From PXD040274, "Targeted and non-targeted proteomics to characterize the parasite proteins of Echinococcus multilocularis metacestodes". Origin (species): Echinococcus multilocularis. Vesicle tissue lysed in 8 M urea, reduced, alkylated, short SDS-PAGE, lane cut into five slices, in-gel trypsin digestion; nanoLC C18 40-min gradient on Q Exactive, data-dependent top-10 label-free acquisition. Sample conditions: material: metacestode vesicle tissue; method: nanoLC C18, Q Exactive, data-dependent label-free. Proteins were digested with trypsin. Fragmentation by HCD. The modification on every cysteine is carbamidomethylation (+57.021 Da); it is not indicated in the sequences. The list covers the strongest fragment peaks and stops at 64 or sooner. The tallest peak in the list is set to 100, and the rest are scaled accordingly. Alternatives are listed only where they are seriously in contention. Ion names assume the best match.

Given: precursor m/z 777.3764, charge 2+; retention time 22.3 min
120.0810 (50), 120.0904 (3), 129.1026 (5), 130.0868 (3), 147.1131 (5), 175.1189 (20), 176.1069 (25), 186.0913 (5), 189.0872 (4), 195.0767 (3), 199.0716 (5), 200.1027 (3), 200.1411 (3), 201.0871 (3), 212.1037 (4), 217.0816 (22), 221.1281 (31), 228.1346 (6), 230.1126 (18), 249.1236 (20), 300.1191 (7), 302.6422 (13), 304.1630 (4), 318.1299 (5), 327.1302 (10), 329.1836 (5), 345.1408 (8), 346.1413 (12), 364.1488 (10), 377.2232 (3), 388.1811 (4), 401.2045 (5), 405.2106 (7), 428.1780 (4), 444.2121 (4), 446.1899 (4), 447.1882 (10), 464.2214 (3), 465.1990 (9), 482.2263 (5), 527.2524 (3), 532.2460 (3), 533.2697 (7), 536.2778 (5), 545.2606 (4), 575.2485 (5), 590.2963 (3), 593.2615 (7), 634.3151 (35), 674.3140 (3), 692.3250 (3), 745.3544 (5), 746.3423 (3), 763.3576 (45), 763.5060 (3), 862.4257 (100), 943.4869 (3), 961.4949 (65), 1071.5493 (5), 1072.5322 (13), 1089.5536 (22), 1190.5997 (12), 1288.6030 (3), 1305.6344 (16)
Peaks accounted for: 175.1189 = y_1 +R | 304.1630 = y_2 +E | 405.2106 = y_3 +T | 533.2697 = y_4 +Q | 634.3151 = y_5 +T | 763.3576 = y_6 +E | 862.4257 = y_7 +V | 961.4949 = y_8 +V | 1089.5536 = y_9 +Q | 1190.5997 = y_10 +T | 1305.6344 = y_11 +D | 249.1236 = b_2 +FT | 364.1488 = b_3 +D | 465.1990 = b_4 +T | 593.2615 = b_5 +Q | 692.3250 = b_6 +V | 388.1811 = y_3-NH3 | 745.3544 = y_6-H2O | 943.4869 = y_8-H2O | 1071.5493 = y_9-H2O | 1072.5322 = y_9-NH3 | 536.2778 = y_9-H2O 2+ | 1288.6030 = y_11-NH3 | 346.1413 = b_3-H2O | 447.1882 = b_4-H2O | 575.2485 = b_5-H2O | 674.3140 = b_6-H2O | 221.1281 = a_2 | 189.0872 = internal-TD-CO | 199.0716 = internal-TD-H2O | 200.1411 = internal-QV-CO | 212.1037 = internal-TQ-H2O | 217.0816 = internal-TD | 228.1346 = internal-QV | 230.1126 = internal-TQ | 300.1191 = internal-TDT-H2O | 318.1299 = internal-TDT | 327.1302 = internal-DTQ-H2O | 329.1836 = internal-TQV | 345.1408 = internal-DTQ | 444.2121 = internal-DTQV | 446.1899 = internal-TDTQ | 120.0810 = immonium F
Top hit: FTDTQVVETQTER, 99%
Chemical formula: C65H104N18O26
Monoisotopic mass: 1552.7369 Da
Precursor mass error: +0.9 ppm
Share of listed intensity explained: 85%
Bonds covered: 11 of 12
From protein: Expressed conserved protein (EmuJ_000573000, A0A068Y567)
Residues: 2442-2454
Observed mass: 1552.738 Da